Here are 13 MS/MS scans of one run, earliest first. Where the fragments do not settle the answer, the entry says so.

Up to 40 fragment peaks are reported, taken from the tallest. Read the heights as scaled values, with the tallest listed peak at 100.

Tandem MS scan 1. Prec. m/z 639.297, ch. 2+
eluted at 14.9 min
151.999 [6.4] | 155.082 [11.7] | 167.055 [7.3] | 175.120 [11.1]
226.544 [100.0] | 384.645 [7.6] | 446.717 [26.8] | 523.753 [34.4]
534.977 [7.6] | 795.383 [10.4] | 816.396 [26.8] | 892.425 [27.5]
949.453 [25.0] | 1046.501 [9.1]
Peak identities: 175.120 [y1], 795.383 [y8], 892.425 [y9], 446.717 [y9 2+], 949.453 [y10], 1046.501 [y11], 523.753 [y11 2+], 155.082 [internal-PG]
Best match: SGSPGPGGTGYGQR
Match confidence: 0.90
Mods: none
Elemental formula: C52H80N18O20
Theoretical neutral mass: 1276.5796 Da
Backbone bonds with an ion: 5 of 13
Precursor neutral mass: 1276.579 Da
Order taken from the database: S1-S3, G7-Q13

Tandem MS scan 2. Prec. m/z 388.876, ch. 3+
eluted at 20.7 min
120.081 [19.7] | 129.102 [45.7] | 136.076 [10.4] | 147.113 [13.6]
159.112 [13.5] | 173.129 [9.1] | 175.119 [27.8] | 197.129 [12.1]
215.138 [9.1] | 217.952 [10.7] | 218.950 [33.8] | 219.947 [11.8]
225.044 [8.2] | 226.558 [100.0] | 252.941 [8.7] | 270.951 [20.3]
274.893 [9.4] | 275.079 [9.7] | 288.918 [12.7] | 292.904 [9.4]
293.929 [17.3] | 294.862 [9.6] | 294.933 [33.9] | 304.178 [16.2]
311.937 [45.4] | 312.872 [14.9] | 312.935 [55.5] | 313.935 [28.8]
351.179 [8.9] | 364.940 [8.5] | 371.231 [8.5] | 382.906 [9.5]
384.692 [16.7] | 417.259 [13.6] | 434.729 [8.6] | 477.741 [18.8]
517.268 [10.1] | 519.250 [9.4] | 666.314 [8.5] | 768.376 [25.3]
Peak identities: 175.119 [y1], 768.376 [y8], 384.692 [y8 2+], 477.741 [y10 2+], 351.179 [y11 3+]
Best match: LPSVGGHEGVGR
Match confidence: 0.90
Mods: none
Elemental formula: C49H81N17O16
Theoretical neutral mass: 1163.6047 Da
Backbone bonds with an ion: 4 of 11
Precursor neutral mass: 1163.606 Da
Order taken from the database: S3-V4, G5-G11

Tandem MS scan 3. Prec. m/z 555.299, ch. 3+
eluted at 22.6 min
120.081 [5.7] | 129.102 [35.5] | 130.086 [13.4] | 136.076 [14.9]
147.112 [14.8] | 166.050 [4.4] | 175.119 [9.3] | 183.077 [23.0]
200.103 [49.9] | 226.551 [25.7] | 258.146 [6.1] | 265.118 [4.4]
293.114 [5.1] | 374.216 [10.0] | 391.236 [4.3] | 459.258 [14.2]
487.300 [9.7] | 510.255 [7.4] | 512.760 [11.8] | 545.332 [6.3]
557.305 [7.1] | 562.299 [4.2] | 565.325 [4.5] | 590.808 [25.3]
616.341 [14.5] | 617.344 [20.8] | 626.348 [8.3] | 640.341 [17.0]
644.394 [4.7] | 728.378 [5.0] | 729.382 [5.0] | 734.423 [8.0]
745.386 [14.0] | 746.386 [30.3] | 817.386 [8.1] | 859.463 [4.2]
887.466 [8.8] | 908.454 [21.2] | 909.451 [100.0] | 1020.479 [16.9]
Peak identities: 147.112 [y1], 459.258 [y4], 734.423 [y6], 565.325 [y10 2+], 817.386 [b8], 129.102 [y1-H2O], 130.086 [y1-NH3], 258.146 [y2-NH3], 120.081 [Imm-F], 136.076 [Imm-Y]
Best match: GGEYKPNAIFKPSQK
Match confidence: 0.90
Mods: none
Elemental formula: C76H118N20O22
Theoretical neutral mass: 1662.8730 Da
Backbone bonds with an ion: 5 of 14
Precursor neutral mass: 1662.875 Da
Order taken from the database: G1-K5, P6-A8, F10-K11, P12-Q14

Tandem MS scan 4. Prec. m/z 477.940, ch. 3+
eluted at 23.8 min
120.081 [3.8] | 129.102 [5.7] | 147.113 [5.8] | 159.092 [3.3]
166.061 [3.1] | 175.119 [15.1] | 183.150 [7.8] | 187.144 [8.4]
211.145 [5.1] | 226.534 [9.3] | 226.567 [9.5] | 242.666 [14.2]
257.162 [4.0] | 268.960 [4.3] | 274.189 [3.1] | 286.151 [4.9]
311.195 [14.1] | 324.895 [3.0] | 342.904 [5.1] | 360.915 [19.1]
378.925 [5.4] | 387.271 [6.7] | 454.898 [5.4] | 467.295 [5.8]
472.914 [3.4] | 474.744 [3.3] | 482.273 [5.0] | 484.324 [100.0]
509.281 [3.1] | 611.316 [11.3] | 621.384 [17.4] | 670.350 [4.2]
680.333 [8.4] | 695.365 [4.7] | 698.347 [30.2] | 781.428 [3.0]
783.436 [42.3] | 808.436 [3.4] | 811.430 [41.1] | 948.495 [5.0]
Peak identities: 175.119 [y1], 274.189 [y2], 387.271 [y3], 484.324 [y4], 242.666 [y4 2+], 621.384 [y5], 311.195 [y5 2+], 286.151 [b2], 482.273 [b4], 611.316 [b5], 698.347 [b6], 811.430 [b7], 948.495 [b8], 474.744 [b8 2+], 257.162 [y2-NH3], 467.295 [y4-NH3], 680.333 [b6-H2O], 670.350 [a6], 783.436 [a7], 183.150 [internal-PI-CO], 211.145 [internal-PI]
Best match: REPVESIHPIVR
Match confidence: 0.99
Mods: none
Elemental formula: C63H106N20O18
Theoretical neutral mass: 1430.7994 Da
Backbone bonds with an ion: 9 of 11
Precursor neutral mass: 1430.798 Da
Order taken from the database: R1-E2, P3-V4

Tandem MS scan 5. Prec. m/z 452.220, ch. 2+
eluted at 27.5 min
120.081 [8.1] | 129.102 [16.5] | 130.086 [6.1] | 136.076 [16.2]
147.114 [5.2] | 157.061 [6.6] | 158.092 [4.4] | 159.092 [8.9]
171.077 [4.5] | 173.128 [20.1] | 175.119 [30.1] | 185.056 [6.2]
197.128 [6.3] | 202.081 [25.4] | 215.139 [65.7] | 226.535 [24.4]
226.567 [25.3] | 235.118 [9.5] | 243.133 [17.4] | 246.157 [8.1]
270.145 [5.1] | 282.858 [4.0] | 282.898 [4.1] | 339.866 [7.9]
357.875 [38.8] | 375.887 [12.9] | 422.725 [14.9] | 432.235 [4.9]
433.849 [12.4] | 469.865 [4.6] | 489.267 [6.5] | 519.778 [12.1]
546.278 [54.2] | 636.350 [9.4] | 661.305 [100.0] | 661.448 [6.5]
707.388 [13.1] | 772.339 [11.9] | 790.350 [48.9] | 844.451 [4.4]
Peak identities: 175.119 [y1], 246.157 [y2], 432.235 [y3], 546.278 [y5], 661.305 [y6], 790.350 [y7], 243.133 [b2], 158.092 [y1-NH3], 772.339 [y7-H2O], 215.139 [a2], 159.092 [Imm-W]
Best match: LEDGGWAR
Match confidence: 0.99
Mods: none
Elemental formula: C39H58N12O13
Theoretical neutral mass: 902.4246 Da
Backbone bonds with an ion: 6 of 7
Precursor neutral mass: 902.425 Da
Order taken from the database: none

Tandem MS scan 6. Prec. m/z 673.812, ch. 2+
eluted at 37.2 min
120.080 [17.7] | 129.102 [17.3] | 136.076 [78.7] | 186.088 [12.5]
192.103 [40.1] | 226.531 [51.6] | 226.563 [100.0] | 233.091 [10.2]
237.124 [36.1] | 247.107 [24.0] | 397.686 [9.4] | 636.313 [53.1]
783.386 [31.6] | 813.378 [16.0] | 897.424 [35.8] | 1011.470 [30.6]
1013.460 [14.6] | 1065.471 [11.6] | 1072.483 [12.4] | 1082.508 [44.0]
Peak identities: 636.313 [y6], 783.386 [y7], 897.424 [y8], 1011.470 [y9], 1082.508 [y10], 1065.471 [y10-NH3], 247.107 [b2-H2O], 237.124 [a2], 186.088 [internal-AN], 120.080 [Imm-F], 136.076 [Imm-Y]
Best match: YTANNFSATMAR
Match confidence: 0.90
Mods: none
Elemental formula: C57H87N17O19S
Theoretical neutral mass: 1345.6085 Da
Backbone bonds with an ion: 5 of 11
Precursor neutral mass: 1345.609 Da
Order taken from the database: Y1-T2, S7-R12

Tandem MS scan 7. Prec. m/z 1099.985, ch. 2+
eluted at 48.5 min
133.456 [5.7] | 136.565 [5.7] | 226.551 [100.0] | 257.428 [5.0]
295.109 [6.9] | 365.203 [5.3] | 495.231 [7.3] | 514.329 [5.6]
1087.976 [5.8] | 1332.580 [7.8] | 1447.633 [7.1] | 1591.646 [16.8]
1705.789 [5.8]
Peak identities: 1332.580 [y13], 1447.633 [y14], 1591.646 [y16], 495.231 [b4]
Best match: TVFM[Oxidation]LGSDGSQQEGNDAEAAR
Match confidence: 0.60
Precursor neutral mass: 2197.955 Da

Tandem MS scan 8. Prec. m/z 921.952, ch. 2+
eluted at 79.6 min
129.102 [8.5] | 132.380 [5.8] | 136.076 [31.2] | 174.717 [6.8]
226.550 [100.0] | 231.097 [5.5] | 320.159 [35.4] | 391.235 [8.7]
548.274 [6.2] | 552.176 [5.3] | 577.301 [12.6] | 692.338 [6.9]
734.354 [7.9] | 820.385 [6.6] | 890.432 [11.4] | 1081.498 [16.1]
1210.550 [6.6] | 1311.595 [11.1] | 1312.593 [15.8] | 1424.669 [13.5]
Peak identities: 577.301 [y5], 692.338 [y6], 820.385 [y8], 1081.498 [y11], 1210.550 [y12], 1311.595 [y13], 1424.669 [y14], 320.159 [b3], 129.102 [a2], 231.097 [internal-TE], 136.076 [Imm-Y], 1312.593 [y13 M+1]
Best match: VGYVLTEGGFGADMGLEK
Match confidence: 0.90
Mods: none
Elemental formula: C82H127N19O27S
Theoretical neutral mass: 1841.8870 Da
Backbone bonds with an ion: 8 of 17
Precursor neutral mass: 1841.889 Da
Order taken from the database: V1-Y3, G8-F10, G11-A12, M14-K18

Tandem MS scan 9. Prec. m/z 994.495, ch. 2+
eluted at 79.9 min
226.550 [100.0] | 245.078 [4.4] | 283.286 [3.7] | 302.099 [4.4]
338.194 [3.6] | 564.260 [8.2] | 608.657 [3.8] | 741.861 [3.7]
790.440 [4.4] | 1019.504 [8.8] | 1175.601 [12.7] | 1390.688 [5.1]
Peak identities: 564.260 [y5], 790.440 [y7], 1019.504 [y9], 1175.601 [y11], 302.099 [internal-DEG]
Best match: LADEGLDVGVNDLLSNSEK
Match confidence: 0.60
Precursor neutral mass: 1986.975 Da

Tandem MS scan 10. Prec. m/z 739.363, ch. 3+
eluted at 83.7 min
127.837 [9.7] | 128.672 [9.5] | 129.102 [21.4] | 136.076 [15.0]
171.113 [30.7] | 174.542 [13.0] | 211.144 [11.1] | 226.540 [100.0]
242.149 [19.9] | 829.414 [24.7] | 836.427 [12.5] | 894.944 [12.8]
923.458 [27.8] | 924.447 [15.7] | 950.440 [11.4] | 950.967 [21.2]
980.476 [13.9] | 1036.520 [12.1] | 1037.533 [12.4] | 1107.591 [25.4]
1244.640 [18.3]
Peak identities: 836.427 [y7], 923.458 [y8], 1107.591 [y10], 1244.640 [y11], 829.414 [y15 2+], 894.944 [y16 2+], 171.113 [b2], 950.440 [y17-NH3 2+], 136.076 [Imm-Y]
Best match: VAEQMGNLEHALSAYENALR
Match confidence: 0.90
Mods: none
Elemental formula: C94H150N28O32S
Theoretical neutral mass: 2215.0692 Da
Backbone bonds with an ion: 7 of 19
Precursor neutral mass: 2215.067 Da
Order taken from the database: V1-A2, E3-Q4, G6-E9, A11-L12, A14-R20

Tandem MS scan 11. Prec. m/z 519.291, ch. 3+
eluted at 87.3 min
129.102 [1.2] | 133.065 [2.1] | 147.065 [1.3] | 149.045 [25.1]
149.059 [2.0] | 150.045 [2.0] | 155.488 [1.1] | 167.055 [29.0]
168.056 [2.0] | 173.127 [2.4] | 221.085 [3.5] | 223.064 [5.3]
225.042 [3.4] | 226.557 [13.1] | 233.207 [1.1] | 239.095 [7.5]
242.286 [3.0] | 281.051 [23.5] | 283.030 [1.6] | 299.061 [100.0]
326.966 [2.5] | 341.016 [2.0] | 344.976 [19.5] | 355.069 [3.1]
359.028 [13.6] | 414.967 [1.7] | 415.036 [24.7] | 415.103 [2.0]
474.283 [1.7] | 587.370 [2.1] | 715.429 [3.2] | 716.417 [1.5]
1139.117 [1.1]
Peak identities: 474.283 [y3], 587.370 [y4], 715.429 [y5], 173.127 [a2]
Best match: TVNEGQVLQLWLR
Match confidence: 0.90
Mods: none
Elemental formula: C70H114N20O20
Theoretical neutral mass: 1554.8518 Da
Backbone bonds with an ion: 3 of 12
Precursor neutral mass: 1554.851 Da
Order taken from the database: T1-L8, W11-R13

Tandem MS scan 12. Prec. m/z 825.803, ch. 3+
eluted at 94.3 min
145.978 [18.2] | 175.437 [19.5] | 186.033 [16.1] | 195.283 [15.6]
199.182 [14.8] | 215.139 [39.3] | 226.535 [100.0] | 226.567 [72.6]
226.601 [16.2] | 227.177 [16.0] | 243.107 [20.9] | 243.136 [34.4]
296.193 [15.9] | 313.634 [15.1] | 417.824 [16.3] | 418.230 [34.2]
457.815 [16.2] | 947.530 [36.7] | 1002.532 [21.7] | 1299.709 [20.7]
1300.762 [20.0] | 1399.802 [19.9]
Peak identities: 418.230 [y4], 1002.532 [y9], 1299.709 [y12], 947.530 [y19 2+], 227.177 [b2], 199.182 [a2]
Best match: ILQNLAGGPNVVALLDVVRDPSSK
Match confidence: 0.60
Precursor neutral mass: 2474.387 Da

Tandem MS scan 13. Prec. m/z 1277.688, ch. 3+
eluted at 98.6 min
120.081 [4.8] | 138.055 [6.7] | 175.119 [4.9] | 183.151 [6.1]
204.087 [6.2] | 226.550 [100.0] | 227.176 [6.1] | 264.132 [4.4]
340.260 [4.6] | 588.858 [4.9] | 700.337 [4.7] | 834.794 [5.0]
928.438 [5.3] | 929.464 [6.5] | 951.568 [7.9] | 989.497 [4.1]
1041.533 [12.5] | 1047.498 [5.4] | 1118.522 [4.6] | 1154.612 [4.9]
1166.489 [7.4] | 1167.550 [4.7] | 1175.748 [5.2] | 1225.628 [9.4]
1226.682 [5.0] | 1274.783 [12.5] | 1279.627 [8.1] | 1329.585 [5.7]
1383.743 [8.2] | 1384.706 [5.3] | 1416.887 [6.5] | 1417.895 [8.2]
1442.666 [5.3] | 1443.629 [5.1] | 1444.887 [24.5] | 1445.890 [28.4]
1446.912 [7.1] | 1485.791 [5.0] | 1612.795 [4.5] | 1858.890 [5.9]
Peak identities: 700.337 [y6], 928.438 [y8], 1041.533 [y9], 1154.612 [y10], 1225.628 [y11], 1383.743 [y13], 1858.890 [y18], 951.568 [b9], 1274.783 [b12], 1444.887 [b14], 1416.887 [a14], 120.081 [Imm-F], 1417.895 [a14 M+1], 1445.890 [b14 M+1]
Best match: GLPITEALRPLIAVPTTAGTGSETTGTAILDITSMSFK
Match confidence: 0.90
Mods: none
Elemental formula: C169H284N42O56S
Theoretical neutral mass: 3830.0387 Da
Backbone bonds with an ion: 10 of 37
Precursor neutral mass: 3830.042 Da
Order taken from the database: G1-R9, P10-I12, A13-V14, P15-T20, G21-T25, G26-T27, D31-I32, T33-K38

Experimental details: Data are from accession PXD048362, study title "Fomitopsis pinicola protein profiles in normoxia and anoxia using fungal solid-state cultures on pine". Organism(s): Fomitopsis pinicola. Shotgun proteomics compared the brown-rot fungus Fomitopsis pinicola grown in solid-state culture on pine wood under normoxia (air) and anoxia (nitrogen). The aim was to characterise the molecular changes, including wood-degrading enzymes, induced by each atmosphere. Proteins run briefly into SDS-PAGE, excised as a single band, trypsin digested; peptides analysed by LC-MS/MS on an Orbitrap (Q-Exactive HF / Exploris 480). Digestion was done with trypsin. What were the spectra measured on? Orbitrap Exploris 480.